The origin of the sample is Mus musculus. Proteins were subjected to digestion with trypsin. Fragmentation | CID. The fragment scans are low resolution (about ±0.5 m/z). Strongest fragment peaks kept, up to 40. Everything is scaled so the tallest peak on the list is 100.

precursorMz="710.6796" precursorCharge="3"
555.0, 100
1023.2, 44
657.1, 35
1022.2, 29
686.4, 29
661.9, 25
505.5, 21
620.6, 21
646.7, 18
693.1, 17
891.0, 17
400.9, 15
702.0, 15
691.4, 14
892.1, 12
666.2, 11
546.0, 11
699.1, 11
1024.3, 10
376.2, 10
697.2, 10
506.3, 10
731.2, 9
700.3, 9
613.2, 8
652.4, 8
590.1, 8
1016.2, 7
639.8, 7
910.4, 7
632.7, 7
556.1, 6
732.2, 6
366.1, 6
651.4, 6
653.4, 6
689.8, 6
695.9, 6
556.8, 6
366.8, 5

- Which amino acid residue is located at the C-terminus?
  Lysine (K).

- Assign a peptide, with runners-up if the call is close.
  [TMT6plex]-FQEGAEMPLS[Phospho]PEEK[TMT6plex]
P(correct): 99%

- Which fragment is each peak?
  376.2,y1
731.2,y4
366.1,y4(2+)
555.0,y7(2+)
620.6,y8(2+)
1022.2,b7
651.4,b10-H3PO4(2+)
691.4,b4 or b10-H2O(2+)

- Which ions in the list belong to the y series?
  y1, y4, y7 and y8.